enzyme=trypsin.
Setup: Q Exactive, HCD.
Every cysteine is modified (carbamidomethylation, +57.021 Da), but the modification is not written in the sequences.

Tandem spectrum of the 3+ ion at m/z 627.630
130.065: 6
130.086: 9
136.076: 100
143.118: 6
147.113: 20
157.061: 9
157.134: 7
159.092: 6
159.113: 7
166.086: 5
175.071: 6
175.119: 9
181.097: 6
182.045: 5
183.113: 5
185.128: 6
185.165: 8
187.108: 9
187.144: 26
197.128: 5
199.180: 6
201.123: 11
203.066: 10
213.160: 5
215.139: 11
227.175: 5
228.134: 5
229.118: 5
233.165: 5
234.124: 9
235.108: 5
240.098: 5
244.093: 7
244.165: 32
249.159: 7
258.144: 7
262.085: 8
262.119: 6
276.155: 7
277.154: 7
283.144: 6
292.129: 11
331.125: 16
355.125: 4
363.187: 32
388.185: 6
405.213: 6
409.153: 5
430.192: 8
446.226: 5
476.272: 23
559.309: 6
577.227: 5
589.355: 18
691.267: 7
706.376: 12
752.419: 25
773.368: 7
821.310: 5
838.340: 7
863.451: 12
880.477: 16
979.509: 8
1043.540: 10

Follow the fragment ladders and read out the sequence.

The neutral mass of the precursor (m/z 627.630, 3+) is 1879.868 Da.

y ladder, starting at 19.018 for water plus a proton, read from the C-terminus:
y1 147.113: +128.095 = K
y2 276.155: +129.042 = E
y3 363.187: +87.032 = S
y4 476.272: +113.085 = L/I
y5 589.355: +113.083 = L/I
y6 752.419: +163.064 = Y
y7 880.477: +128.058 = Q
y8 1043.540: +163.063 = Y
Taking the last y ion from MH+ leaves 837.34 = unidentified residues

b series read N-terminus first; origin at a proton (1.007):
b2 203.066: +202.059 = possibly A + M, or D + S
b3 331.125: +128.059 = Q
b4 430.192: +99.067 = V
b5 577.227: +147.035 = M(+15.99)
b6 691.267: +114.040 = N
b7 838.340: +147.073 = F

Result: <202.059>QVM[Oxidation]NFYQYLLSEK, incomplete where a mass is shown. Leu and Ile weigh the same, so both are written L.

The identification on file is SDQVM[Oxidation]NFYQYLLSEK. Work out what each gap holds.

SD accounts for the 202.059 gap (calc. 202.059).
Calculated mass 1879.866 Da; observed 1879.868 Da.

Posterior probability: 99%
Annotation: y1 = 147.11, y2 = 276.16, y3 = 363.19, y4 = 476.27, y5 = 589.36, y6 = 752.42, y7 = 880.48, y8 = 1043.54, b2 = 203.07, b3 = 331.13, b4 = 430.19, b5 = 577.23, b6 = 691.27, b7 = 838.34, y1-17 = 130.09, y2-18 = 258.14, y7-17 = 863.45, b7-17 = 821.31, a2 = 175.07, internal-LS-18 = 183.11, internal-LL-28 = 199.18, internal-LS = 201.12, internal-LL = 227.18, internal-QV = 228.13, internal-NF-28 = 234.12, internal-DQ = 244.09, internal-YL-28 = 249.16, internal-M[Oxidation]N = 262.09, internal-NF = 262.12, internal-YL = 277.15, internal-YQ = 292.13, internal-QYL = 405.21, internal-M[Oxidation]NF = 409.15, immonium Y = 136.08